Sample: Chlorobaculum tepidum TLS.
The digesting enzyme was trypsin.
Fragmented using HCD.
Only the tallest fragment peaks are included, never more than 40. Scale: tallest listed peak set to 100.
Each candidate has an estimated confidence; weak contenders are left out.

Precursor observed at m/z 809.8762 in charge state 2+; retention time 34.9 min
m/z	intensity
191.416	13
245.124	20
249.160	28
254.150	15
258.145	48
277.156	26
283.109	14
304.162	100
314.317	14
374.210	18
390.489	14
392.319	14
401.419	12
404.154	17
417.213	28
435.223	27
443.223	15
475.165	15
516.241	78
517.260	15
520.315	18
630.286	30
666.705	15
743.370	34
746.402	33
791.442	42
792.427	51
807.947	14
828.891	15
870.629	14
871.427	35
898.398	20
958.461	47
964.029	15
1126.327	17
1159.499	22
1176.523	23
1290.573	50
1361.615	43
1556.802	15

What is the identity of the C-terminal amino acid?
Arginine, R.

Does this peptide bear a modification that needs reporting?
Yes. Modification list: dioxidation on W6.

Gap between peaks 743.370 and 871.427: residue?
Gap: 128.057 | Match: glutamine (Q) | Residue mass: 128.059

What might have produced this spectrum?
{"SAVANW[+31.9898]SQLNPDER": "90%"}

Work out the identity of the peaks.
y2: 304.16
y4: 516.24
y10: 1290.57
b3: 258.15
y8: 958.46
y11: 1361.62
y7: 871.43
y6: 743.37
y5: 630.29
y9: 1176.52
y9-NH3: 1159.50
int ANW[+31.9898]: 404.15
b5: 443.22

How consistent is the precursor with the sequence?
The theoretical m/z is 809.8764, which gives an error of -0.3 ppm.